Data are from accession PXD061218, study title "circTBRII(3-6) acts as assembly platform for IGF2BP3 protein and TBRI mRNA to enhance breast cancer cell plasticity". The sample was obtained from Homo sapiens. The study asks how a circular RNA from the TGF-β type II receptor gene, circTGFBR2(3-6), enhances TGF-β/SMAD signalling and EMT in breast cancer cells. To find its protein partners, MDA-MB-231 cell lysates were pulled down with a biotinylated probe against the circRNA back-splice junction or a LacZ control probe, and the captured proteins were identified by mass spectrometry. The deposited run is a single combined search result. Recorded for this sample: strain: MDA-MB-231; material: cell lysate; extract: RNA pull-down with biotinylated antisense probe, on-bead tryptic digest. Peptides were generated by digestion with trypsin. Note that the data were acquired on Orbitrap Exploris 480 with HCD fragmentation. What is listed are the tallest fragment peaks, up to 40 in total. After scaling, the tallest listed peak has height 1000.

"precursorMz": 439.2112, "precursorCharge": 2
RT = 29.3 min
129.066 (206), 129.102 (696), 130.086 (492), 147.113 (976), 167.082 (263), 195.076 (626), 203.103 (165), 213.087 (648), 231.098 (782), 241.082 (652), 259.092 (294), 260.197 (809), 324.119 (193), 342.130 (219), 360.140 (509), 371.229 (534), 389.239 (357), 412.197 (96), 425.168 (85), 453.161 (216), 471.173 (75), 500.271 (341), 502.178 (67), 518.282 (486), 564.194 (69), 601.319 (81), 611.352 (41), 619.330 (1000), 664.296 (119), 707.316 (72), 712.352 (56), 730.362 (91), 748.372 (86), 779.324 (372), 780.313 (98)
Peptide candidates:
1. EETEELK | 99%
Mods: none
Formula: C36H60N8O17
Monoisotopic mass: 876.4076 Da
Matched intensity: 71%
Bond coverage: 6 of 6
Protein's organism: Homo sapiens
Residues whose order the peaks leave open: none
Peak assignments: 129.102 y1-H2O, 130.086 y1-NH3, 147.113 y1, 231.098 a2, 241.082 b2-H2O, 259.092 b2, 260.197 y2, 342.130 b3-H2O, 360.140 b3, 371.229 y3-H2O, 389.239 y3, 471.173 b4-H2O, 500.271 y4-H2O, 518.282 y4, 601.319 y5-H2O, 619.330 y5, 730.362 y6-H2O, 748.372 y6